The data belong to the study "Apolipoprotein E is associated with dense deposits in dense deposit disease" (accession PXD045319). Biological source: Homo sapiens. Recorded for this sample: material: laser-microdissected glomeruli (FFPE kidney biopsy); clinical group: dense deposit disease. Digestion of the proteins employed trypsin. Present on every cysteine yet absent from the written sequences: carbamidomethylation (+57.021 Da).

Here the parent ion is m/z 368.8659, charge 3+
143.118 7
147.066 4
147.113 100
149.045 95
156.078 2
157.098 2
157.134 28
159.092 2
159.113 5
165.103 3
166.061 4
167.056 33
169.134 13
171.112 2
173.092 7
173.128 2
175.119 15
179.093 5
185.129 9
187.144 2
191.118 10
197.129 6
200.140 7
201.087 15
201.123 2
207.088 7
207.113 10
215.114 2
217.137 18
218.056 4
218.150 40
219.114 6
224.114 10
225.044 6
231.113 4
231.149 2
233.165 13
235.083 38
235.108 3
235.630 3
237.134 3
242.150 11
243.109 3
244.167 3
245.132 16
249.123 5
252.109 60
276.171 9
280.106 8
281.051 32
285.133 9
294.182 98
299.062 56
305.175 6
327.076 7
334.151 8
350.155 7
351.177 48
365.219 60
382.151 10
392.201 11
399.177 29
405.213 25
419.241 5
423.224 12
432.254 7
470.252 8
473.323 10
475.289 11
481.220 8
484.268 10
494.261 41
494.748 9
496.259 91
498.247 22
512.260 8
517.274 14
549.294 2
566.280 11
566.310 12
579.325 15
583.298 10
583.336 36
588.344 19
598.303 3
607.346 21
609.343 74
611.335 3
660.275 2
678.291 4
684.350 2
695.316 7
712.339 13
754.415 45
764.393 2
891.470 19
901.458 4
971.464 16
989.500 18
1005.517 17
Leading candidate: HTEKLMAFK - 0.95
Formula: C50H81N13O13S | Calculated monoisotopic mass: 1103.5798 Da | Precursor mass error: -3.5 ppm | Stretches of unproven order: T2-K4
Assigned peaks:
147.113,y1
276.171,y2-18
294.182,y2
305.175,b5^2
350.155,internal MAF
365.219,y3
484.268,y8^2
496.259,b4
609.343,b5